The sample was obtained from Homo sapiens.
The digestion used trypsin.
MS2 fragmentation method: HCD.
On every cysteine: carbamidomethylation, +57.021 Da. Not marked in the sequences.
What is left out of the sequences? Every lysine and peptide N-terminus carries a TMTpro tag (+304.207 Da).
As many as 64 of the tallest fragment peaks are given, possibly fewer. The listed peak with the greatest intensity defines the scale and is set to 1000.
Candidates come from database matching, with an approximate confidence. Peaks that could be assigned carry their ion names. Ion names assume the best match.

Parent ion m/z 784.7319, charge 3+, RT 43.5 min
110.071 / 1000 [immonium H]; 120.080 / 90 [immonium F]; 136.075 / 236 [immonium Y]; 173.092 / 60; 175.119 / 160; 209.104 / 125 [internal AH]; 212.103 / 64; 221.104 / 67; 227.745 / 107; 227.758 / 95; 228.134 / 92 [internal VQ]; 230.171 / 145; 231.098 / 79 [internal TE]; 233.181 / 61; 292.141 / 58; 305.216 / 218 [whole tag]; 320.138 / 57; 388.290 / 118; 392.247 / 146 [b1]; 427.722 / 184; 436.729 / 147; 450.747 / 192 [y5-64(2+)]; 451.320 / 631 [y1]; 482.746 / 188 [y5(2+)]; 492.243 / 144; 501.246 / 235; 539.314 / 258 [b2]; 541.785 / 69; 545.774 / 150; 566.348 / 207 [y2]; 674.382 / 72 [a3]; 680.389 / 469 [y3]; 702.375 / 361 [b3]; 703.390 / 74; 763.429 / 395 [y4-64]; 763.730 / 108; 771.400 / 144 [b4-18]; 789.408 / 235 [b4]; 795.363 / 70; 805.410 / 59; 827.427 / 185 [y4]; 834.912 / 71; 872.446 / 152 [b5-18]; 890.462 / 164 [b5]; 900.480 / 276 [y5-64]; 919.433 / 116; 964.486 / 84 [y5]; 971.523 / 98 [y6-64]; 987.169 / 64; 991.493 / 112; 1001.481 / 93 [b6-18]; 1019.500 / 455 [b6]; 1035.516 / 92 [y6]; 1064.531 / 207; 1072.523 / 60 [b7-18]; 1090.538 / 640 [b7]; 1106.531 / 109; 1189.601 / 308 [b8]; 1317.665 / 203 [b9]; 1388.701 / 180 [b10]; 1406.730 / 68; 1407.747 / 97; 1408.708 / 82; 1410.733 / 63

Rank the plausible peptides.
SFYSTEAVQAHM(ox)NDK - secure

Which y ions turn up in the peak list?
y1, y2, y3, y4, y5 and y6.

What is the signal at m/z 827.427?
The ion y4 accounts for m/z 827.427: the last 4 residues (MNDK), charge 1+.

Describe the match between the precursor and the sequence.
Referenced to the computed m/z of 784.7310, the error is +1.1 ppm.